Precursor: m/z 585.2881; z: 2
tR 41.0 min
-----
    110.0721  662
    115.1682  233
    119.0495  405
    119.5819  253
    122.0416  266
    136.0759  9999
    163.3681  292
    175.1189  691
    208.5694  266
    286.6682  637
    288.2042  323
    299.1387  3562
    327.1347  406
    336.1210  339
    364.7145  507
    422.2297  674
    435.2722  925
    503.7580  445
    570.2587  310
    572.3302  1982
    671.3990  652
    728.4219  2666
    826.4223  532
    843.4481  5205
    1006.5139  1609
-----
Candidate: YYDGVHFLR
Match confidence: 0.99
Modified residues: none
Chemical formula: C56H76N14O14
Monoisotopic mass: 1168.5665 Da
Error: -4.2 ppm
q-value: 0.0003
Observed mass: 1168.562 Da
Assignments: immonium H at 110.0721, immonium Y at 136.0759, y1 at 175.1189, y4^2 at 286.6682, y2 at 288.2042, a2 at 299.1387, b2 at 327.1347, internal-YDG at 336.1210, y6^2 at 364.7145, y7^2 at 422.2297, y3 at 435.2722, y8^2 at 503.7580, y4 at 572.3302, y5 at 671.3990, y6 at 728.4219, y7-17 at 826.4223, y7 at 843.4481, y8 at 1006.5139

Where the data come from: For digestion, trypsin was used. Note that the data were acquired on Q Exactive with HCD fragmentation.